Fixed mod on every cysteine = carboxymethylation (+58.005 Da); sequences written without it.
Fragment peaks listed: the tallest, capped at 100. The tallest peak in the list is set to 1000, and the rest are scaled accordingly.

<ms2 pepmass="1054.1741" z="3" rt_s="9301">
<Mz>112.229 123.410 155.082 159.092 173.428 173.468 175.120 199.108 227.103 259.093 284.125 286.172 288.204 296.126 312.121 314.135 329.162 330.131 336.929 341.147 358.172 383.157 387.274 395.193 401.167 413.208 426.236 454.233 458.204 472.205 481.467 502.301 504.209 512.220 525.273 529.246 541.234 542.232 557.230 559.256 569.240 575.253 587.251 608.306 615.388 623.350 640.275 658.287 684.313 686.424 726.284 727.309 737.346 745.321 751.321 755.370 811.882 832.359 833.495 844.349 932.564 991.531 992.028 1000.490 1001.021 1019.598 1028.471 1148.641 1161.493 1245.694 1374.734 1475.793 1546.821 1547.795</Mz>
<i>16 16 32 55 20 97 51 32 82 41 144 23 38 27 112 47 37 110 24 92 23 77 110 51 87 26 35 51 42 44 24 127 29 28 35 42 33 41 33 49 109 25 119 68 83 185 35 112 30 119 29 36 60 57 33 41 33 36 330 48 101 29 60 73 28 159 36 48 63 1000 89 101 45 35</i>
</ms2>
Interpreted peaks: y1 (175.120) | y2 (288.204) | y3 (387.274) | y4 (502.301) | y5 (615.388) | y6 (686.424) | y7 (833.495) | y8 (932.564) | y9 (1019.598) | y10 (1148.641) | y11 (1245.694) | y11++ (623.350) | y12 (1374.734) | y13 (1475.793) | y14 (1546.821) | b2 (259.093) | b3 (330.131) | b4 (401.167) | b5 (587.251) | b6 (658.287) | b7 (745.321) | b8 (832.359) | b12 (1161.493) | y19-H2O++ (991.531) | b3-H2O (312.121) | b4-H2O (383.157) | b5-H2O (569.240) | b6-H2O (640.275) | b7-H2O (727.309) | a5 (559.256) | internal EP-CO (199.108) | internal EP (227.103) | internal PAD (284.125) | internal PES-H2O (296.126) | internal PES (314.135) | internal AAW (329.162) | internal PADG (341.147) | internal PESV (413.208) | internal PADGL (454.233) | internal EAAW (458.204) | internal PADGLA (525.273) | imm W (159.092) | y19-H2O++ isotope (992.028)
Possible peptides:
- EEAAWASSSAGNPADGLATEPESVFALDVLR (0.99)
Mods: none
Elemental formula: C137H210N36O50
Mass error: +0.3 ppm
Explained intensity: 79%
Backbone bonds with an ion: 22 of 30
Protein: Surfeit locus protein 6 (SURF6, O75683)
Protein's organism: Homo sapiens
Precursor neutral mass: 3159.500 Da

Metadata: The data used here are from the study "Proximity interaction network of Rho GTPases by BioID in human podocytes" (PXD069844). The analysed material came from Homo sapiens. Recorded for this sample: material: immortalized podocytes, streptavidin pulldown; treatment: BioID bait Rac1; genotype: wild type. Peptides were produced with trypsin as the protease. Source instrument: Orbitrap Fusion.